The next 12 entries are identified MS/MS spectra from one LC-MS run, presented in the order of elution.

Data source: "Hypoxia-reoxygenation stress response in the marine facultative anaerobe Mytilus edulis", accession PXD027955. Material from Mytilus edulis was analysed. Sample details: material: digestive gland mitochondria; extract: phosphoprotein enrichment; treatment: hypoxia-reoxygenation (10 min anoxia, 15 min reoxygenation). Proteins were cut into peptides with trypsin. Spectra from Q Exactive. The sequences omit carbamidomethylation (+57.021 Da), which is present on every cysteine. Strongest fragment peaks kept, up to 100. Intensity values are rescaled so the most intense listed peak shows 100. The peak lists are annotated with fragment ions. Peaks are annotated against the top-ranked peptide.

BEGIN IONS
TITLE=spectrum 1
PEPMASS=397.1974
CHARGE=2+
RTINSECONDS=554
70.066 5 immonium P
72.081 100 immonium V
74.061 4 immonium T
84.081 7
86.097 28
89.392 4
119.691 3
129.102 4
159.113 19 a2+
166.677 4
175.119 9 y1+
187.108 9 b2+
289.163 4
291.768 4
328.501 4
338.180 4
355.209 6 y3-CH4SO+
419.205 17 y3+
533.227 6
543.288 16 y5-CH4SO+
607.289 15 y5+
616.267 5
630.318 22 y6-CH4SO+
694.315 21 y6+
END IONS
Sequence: VSSTPM[Oxidation]R
Assignment confidence: 98%
Other candidates: none in contention
Modified residues: oxidation on M6
Calculated mass: 792.3800 Da
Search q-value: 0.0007
Order taken from the database: S3-T4, P5-M6

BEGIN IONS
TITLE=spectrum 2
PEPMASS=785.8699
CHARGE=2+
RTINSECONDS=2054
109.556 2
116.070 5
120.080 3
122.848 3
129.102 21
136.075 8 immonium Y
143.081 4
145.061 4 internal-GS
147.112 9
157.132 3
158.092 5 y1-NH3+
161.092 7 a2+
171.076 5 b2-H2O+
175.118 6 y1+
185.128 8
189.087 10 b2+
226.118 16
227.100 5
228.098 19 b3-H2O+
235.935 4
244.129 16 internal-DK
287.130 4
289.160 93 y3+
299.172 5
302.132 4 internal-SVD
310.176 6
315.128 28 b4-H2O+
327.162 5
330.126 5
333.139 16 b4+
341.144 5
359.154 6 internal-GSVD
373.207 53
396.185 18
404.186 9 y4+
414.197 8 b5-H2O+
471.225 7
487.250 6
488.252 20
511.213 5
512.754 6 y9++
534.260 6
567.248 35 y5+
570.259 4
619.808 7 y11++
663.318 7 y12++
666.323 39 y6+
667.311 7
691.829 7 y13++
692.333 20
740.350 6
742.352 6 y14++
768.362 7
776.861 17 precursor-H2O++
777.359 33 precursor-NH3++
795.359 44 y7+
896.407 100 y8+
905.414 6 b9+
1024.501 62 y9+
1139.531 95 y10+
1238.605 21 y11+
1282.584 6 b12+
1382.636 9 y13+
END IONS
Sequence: STGSVDKTEVYDGGR
Assignment confidence: 99%
Other candidates: none in contention
Modified residues: none
Calculated mass: 1569.7271 Da
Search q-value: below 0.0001
Order taken from the database: none

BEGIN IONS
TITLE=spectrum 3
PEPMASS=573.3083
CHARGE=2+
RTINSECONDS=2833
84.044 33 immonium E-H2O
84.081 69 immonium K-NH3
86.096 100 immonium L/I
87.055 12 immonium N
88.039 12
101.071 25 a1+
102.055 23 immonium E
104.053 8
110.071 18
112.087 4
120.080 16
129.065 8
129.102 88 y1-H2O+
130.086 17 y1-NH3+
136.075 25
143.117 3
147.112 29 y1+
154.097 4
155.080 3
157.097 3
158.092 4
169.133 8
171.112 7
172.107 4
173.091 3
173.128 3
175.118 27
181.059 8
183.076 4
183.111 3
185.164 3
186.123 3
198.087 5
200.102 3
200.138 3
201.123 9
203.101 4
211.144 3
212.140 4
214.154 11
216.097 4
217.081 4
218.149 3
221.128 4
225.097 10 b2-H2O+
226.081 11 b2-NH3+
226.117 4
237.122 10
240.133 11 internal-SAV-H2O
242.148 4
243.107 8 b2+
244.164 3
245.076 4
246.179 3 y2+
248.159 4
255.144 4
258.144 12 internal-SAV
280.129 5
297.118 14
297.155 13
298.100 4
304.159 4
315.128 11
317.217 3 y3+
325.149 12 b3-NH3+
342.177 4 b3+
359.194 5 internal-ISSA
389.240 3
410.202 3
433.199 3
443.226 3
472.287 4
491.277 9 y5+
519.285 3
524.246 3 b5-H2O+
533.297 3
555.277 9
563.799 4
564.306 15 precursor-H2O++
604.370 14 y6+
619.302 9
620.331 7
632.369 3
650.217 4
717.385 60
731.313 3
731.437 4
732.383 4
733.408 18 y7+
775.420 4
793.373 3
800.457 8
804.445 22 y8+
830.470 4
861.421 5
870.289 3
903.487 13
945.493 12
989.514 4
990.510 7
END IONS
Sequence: QNVAEISSAVK
Assignment confidence: 99%
Other candidates: none in contention
Modified residues: none
Calculated mass: 1144.6088 Da
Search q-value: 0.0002
Order taken from the database: Q1-N2

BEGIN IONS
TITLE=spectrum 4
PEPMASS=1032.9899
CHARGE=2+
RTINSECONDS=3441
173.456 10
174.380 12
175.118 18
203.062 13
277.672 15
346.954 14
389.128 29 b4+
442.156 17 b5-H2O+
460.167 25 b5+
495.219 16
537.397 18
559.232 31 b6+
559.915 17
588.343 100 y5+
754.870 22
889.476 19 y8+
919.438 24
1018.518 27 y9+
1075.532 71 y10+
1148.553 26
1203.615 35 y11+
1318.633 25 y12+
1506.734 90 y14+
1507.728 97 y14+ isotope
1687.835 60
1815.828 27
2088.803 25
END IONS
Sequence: DSADAVSTDKGESVDAQELK
Assignment confidence: 90%
Other candidates: none in contention
Modified residues: none
Calculated mass: 2063.9495 Da
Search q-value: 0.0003
Order taken from the database: D1-D4, S7-T8, S13-D15, A16-K20

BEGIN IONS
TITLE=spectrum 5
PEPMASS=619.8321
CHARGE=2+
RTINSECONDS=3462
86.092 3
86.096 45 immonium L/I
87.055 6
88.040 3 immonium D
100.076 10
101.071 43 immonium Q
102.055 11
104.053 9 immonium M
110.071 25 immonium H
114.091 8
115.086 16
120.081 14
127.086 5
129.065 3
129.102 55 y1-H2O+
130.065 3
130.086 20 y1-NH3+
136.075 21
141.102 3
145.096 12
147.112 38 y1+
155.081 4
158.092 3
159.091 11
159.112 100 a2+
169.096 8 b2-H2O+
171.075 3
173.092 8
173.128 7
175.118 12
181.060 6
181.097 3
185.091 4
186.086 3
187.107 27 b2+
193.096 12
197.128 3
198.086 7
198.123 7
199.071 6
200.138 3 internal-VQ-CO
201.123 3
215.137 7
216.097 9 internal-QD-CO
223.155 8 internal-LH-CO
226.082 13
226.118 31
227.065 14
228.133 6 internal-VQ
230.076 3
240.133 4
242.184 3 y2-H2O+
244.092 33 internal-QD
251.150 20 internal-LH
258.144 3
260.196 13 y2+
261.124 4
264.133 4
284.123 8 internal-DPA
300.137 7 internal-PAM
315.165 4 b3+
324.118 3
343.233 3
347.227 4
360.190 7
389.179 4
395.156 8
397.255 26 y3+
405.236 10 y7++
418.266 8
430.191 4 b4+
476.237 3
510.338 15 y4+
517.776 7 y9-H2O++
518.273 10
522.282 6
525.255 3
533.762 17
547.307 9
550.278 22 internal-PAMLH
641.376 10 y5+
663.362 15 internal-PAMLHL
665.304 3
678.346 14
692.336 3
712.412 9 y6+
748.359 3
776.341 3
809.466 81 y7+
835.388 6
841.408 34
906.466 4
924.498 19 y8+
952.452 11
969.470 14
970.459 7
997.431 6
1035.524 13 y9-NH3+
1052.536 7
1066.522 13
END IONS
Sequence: SVQDPAMLHLK
Assignment confidence: 99%
Other candidates: none in contention
Modified residues: none
Calculated mass: 1237.6489 Da
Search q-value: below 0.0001
Order taken from the database: S1-V2
Probable second peptide in the scan: ATPQYMEASLK [z=2] - 173.092 -> b2+ | 347.227 -> y3+ | 418.266 -> y4+ | 547.307 -> y5+ | 678.346 -> y6+ | 841.408 -> y7+ | 969.470 -> y8+ | 1066.522 -> y9+

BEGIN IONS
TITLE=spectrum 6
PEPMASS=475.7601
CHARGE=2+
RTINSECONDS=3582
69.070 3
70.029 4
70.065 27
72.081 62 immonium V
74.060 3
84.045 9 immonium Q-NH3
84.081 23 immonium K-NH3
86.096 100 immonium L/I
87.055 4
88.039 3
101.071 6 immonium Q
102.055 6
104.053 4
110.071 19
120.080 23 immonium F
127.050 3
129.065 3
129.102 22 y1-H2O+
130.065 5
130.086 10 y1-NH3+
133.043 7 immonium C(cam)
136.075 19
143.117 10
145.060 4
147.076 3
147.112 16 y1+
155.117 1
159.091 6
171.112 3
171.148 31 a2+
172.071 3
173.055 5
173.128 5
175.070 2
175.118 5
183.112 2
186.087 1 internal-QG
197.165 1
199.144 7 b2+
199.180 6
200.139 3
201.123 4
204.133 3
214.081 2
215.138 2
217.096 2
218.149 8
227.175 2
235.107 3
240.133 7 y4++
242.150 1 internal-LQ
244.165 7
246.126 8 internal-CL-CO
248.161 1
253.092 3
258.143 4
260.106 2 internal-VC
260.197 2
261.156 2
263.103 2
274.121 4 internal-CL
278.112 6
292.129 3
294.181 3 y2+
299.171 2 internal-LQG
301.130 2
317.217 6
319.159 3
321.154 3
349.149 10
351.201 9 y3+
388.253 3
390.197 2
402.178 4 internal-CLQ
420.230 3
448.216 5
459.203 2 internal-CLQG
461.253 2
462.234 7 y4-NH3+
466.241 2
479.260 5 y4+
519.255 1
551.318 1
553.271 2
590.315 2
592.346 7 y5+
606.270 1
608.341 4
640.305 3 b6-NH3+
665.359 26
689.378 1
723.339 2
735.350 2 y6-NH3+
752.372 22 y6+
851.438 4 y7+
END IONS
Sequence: VVCLQGFK
Assignment confidence: 99%
Other candidates: none in contention
Modified residues: only the fixed ones
Calculated mass: 949.5055 Da
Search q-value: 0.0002
Order taken from the database: none

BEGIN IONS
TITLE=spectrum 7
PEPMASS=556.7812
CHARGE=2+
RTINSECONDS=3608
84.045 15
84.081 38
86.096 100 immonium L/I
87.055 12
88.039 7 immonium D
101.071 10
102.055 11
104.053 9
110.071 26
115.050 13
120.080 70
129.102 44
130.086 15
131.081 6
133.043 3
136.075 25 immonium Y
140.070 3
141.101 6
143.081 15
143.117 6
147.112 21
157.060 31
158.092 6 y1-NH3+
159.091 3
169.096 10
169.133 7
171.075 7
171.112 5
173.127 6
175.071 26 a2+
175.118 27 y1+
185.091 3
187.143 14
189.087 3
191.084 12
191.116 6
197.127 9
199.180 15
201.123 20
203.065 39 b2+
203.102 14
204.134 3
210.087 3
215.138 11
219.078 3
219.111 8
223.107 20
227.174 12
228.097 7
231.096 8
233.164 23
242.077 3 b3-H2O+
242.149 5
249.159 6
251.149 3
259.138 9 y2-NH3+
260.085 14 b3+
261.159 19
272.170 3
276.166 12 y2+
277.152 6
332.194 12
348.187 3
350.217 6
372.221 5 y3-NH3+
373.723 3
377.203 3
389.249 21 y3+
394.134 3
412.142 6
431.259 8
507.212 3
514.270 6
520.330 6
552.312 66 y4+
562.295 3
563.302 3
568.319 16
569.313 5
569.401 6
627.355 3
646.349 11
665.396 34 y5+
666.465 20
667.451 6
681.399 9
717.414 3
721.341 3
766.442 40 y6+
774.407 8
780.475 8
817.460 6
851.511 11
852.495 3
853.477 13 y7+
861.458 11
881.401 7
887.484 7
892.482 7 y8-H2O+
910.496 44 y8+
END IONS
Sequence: SDGSTLYLTR
Assignment confidence: 99%
Other candidates: none in contention
Modified residues: none
Calculated mass: 1111.5510 Da
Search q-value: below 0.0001
Order taken from the database: S1-D2

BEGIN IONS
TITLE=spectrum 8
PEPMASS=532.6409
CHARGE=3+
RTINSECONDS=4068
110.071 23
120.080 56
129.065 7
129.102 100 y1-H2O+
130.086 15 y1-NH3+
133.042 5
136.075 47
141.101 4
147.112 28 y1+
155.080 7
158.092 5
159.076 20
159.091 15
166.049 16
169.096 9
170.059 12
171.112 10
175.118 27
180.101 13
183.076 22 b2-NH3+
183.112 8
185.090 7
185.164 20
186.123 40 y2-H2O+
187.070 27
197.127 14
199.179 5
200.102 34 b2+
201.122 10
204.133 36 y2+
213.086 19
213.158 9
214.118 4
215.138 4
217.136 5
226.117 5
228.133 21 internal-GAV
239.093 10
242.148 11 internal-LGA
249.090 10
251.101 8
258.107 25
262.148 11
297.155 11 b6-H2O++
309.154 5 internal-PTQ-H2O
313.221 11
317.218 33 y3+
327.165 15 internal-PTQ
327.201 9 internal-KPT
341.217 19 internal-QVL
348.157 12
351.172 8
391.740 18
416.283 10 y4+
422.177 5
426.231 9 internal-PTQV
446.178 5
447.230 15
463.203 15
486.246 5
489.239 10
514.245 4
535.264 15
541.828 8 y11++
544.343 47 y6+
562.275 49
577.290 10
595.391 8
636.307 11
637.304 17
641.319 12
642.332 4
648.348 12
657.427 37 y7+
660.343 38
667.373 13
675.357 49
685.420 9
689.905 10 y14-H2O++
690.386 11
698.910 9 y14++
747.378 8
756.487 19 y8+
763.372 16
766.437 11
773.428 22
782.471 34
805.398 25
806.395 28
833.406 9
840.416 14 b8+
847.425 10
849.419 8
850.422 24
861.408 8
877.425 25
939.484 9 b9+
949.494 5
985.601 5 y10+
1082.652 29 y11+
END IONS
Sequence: AQEGKPTQVLGAVIGK
Assignment confidence: 99%
Other candidates: none in contention
Modified residues: none
Calculated mass: 1594.9043 Da
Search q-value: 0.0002
Order taken from the database: A1-Q2, E3-K5, T7-Q8, G11-A12
Probable second peptide in the scan: M[Oxidation]TVVQSYIGGVHYK [z=3] - 249.090 -> b2+ | 348.157 -> b3+ | 447.230 -> y3+ | 660.343 -> y6+ | 773.428 -> y7+

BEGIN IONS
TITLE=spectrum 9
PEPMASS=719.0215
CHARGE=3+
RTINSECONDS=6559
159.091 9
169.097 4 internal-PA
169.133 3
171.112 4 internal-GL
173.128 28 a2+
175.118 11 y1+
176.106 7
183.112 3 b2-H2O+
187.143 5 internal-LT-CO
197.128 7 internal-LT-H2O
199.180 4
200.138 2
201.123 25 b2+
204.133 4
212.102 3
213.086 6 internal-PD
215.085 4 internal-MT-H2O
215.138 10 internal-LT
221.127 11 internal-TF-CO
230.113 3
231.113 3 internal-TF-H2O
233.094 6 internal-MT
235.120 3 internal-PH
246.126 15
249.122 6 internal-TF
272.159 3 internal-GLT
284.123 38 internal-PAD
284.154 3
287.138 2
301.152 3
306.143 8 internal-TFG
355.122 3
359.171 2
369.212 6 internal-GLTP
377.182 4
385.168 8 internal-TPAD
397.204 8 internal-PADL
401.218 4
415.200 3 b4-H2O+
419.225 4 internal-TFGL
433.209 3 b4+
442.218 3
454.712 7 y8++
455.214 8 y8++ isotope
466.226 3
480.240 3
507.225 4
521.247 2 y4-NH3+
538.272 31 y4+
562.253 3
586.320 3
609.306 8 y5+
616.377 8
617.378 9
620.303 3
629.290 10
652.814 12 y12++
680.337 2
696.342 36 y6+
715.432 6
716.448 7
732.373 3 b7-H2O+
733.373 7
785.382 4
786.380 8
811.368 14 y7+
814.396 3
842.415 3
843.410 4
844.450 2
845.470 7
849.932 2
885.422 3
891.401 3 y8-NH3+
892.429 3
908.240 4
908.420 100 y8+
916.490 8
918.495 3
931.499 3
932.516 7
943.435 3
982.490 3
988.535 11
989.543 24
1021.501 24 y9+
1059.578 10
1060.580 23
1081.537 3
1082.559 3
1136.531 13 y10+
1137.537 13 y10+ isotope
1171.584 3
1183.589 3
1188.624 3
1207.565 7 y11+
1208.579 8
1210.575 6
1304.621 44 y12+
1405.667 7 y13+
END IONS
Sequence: SLMTFGLTPADLPDSAPHER
Assignment confidence: 99%
Other candidates: none in contention
Modified residues: none
Calculated mass: 2154.0416 Da
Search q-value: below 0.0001
Order taken from the database: S1-L2, M3-T4, F5-L7, P17-E19

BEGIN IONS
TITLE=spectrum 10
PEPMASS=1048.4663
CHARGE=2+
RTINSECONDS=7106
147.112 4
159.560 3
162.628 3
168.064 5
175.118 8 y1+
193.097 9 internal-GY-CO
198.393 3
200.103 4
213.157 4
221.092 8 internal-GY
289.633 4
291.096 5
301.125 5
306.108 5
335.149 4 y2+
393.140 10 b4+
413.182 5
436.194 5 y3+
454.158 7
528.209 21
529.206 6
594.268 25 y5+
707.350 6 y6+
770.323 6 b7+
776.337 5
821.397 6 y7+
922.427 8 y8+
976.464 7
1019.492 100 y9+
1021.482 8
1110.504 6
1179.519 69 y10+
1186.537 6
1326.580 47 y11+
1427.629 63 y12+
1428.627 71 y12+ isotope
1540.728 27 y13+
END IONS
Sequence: DGYGYLTFCPTNLGTTCR
Assignment confidence: 99%
Other candidates: none in contention
Modified residues: only the fixed ones
Calculated mass: 2094.9139 Da
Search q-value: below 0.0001
Order taken from the database: D1-G4, G14-T15

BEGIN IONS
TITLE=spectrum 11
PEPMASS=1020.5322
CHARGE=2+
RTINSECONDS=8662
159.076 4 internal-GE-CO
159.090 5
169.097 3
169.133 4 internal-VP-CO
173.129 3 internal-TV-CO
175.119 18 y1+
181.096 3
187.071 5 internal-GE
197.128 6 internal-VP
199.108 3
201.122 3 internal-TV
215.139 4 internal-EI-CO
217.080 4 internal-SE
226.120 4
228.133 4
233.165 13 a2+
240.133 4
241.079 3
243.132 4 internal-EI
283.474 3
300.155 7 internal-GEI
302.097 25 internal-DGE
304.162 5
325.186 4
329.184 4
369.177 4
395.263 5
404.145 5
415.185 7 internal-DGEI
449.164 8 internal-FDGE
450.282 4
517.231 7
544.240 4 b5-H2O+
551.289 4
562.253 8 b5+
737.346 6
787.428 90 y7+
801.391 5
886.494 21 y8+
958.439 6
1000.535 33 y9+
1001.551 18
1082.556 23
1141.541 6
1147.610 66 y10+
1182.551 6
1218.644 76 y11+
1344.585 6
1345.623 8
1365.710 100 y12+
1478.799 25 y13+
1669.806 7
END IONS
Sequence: LFDGEIFAFNVPVSETVR
Assignment confidence: 90%
Other candidates: none in contention
Modified residues: none
Calculated mass: 2039.0364 Da
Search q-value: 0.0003
Order taken from the database: L1-E5, P12-V17

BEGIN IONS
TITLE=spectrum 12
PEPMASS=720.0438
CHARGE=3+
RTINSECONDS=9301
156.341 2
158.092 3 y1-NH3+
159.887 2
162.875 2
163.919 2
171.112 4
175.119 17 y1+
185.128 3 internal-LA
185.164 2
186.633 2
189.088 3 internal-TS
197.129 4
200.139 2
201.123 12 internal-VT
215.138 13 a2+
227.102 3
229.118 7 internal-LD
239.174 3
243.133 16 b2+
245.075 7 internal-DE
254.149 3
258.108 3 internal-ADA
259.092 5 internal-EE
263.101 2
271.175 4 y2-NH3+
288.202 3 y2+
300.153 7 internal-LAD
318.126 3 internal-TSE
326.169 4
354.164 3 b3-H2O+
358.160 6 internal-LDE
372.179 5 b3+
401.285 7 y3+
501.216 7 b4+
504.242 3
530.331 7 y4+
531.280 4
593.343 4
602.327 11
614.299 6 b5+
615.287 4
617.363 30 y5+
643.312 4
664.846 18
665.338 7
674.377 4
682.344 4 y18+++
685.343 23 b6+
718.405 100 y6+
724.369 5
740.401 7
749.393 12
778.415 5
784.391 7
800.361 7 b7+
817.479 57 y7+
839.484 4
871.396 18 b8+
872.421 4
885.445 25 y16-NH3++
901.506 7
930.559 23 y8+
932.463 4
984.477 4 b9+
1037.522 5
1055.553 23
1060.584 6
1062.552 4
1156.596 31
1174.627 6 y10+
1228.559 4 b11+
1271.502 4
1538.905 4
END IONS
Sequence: LEEELADALDELVTSEILR
Assignment confidence: 99%
Other candidates: none in contention
Modified residues: none
Calculated mass: 2157.1053 Da
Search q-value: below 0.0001
Order taken from the database: D10-E11